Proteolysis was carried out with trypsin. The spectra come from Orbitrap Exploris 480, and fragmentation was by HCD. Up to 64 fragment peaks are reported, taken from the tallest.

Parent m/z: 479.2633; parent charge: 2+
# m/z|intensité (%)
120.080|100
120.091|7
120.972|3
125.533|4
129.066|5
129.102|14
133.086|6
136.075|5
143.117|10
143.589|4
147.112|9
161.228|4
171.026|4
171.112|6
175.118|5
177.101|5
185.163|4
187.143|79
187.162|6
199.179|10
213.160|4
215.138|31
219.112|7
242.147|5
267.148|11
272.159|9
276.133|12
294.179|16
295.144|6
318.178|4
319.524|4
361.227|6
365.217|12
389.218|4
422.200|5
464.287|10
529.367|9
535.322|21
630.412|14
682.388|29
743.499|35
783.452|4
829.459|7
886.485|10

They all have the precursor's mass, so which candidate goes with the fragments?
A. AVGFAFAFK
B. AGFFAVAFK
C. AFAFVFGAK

Option B: AGFFAVAFK.

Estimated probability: 0.99
Peak annotations:
120.080  F immonium
129.066  b2
129.102  y1-18
143.117  int AV-28
147.112  y1
171.112  int AV
219.112  int FA
242.147  int AVA
267.148  int FF-28
276.133  b3
294.179  y2
295.144  int FF
318.178  int FAV
365.217  y3
389.218  int FAVA
464.287  y4
535.322  y5
682.388  y6
829.459  y7
886.485  y8